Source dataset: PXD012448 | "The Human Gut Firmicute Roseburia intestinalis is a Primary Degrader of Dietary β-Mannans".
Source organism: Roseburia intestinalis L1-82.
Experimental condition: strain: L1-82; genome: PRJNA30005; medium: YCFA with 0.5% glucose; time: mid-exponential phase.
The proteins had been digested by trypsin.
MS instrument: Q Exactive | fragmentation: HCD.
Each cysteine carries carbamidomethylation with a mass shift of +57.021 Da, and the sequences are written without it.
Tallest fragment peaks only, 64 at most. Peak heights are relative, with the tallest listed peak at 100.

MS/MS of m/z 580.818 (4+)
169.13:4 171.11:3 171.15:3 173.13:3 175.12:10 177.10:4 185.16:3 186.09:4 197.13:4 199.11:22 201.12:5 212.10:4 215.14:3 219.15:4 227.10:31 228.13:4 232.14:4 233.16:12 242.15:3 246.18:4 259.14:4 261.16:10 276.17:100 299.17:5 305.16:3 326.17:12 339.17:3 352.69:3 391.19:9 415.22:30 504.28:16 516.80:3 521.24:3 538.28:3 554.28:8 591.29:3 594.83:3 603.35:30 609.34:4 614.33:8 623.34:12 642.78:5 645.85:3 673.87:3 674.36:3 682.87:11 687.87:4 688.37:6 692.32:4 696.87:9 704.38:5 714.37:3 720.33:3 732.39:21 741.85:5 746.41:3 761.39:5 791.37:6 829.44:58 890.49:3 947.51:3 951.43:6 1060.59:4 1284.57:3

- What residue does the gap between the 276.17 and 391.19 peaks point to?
  Gap 115.02: aspartate (D), residue mass 115.03.

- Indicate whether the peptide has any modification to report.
  No, there is none to report.

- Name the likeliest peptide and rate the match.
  {"GTAGPHKIQGIGAGFVPEVLDTR": 0.99}

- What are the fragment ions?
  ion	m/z
int(VP-CO)	169.13
int(GI)	171.11
y1	175.12
int(QG)	186.09
int(VP)	197.13
int(PE-CO)	199.11
b3-H2O	212.10
int(PE)	227.10
int(GIG)	228.13
int(IQ)	242.15
y2-NH3	259.14
y2	276.17
int(IQG)	299.17
int(VPE)	326.17
y3	391.19
y7++	415.22
y4	504.28
b6	521.24
int(PEVLD)	554.28
b13++	594.83
y5	603.35
b14-H2O++	614.33
b14++	623.34
b15-H2O++	687.87
b15-NH3++	688.37
b15++	696.87
y6-H2O	714.37
y6	732.39
b16++	746.41
y7	829.44
b10	947.51
b11	1060.59

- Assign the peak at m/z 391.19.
  At m/z 391.19 the ion is y3, which denotes the last 3 residues (DTR), charge 1+.

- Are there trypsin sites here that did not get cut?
  1, located after K7.

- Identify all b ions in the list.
  b6, b10, b11, b13, b14, b15 and b16.

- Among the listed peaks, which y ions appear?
  y1, y2, y3, y4, y5, y6 and y7.